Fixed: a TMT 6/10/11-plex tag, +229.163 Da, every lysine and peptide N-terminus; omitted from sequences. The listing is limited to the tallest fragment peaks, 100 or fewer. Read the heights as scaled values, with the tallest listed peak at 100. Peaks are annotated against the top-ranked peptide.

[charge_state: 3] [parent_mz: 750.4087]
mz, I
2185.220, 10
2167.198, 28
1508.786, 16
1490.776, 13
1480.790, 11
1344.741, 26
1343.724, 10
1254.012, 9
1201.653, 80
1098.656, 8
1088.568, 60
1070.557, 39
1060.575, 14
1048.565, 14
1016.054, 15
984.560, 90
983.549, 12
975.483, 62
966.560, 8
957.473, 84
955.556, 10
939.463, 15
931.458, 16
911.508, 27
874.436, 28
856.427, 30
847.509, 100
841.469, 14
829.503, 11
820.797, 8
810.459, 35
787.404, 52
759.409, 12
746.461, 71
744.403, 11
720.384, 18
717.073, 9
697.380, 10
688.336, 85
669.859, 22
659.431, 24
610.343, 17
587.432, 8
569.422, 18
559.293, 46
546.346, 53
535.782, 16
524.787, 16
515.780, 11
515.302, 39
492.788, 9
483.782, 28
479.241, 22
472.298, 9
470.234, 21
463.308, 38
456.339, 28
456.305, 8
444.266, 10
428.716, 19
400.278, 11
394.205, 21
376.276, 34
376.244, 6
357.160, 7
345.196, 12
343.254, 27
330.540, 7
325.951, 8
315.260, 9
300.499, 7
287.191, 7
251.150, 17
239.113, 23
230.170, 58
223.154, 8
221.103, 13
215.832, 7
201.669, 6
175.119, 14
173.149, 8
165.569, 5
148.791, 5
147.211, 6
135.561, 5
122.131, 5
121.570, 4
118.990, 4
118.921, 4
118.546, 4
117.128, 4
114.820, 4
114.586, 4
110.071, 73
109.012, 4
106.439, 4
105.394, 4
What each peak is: 376.276 (y1); 463.308 (y2); 610.343 (y3); 810.459 (y5); 911.508 (y6); 1048.565 (y7); 524.787 (y7²⁺); 345.196 (b1); 444.266 (b2); 559.293 (b3); 688.336 (b4); 787.404 (b5); 874.436 (b6); 975.483 (b7); 1088.568 (b8); 1201.653 (b9); 669.859 (b10²⁺); 720.384 (b11²⁺); 223.154 (y2-H2O²⁺); 546.346 (y3-CH4SO); 659.431 (y4-CH4SO); 746.461 (y5-CH4SO); 847.509 (y6-CH4SO); 492.788 (y7-CH4SO²⁺); 515.780 (y7-H2O²⁺); 856.427 (b6-H2O); 957.473 (b7-H2O); 1070.557 (b8-H2O); 1508.786 (b12-H2O); 759.409 (a5); 1060.575 (a8); 744.403 (prec-H2O³⁺); 221.103 (int HT-H2O); 239.113 (int HT); 251.150 (int LH); 110.071 (immonium H); 230.170 (whole tag)
Ranked matches:
1. DVDEVSTLLHTSIM(+15.99)SK (99%)
Modified residues: oxidation on M14
Molecular formula: C91[13C]8H167N21[15N]2O33S
Calculated monoisotopic mass: 2248.2026 Da
Precursor mass error: +0.7 ppm
Intensity explained: 63%
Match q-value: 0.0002

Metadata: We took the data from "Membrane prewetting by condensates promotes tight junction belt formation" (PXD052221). Species of origin: Canis lupus familiaris. The protease used was trypsin. Acquisition instrument: Orbitrap Fusion Lumos.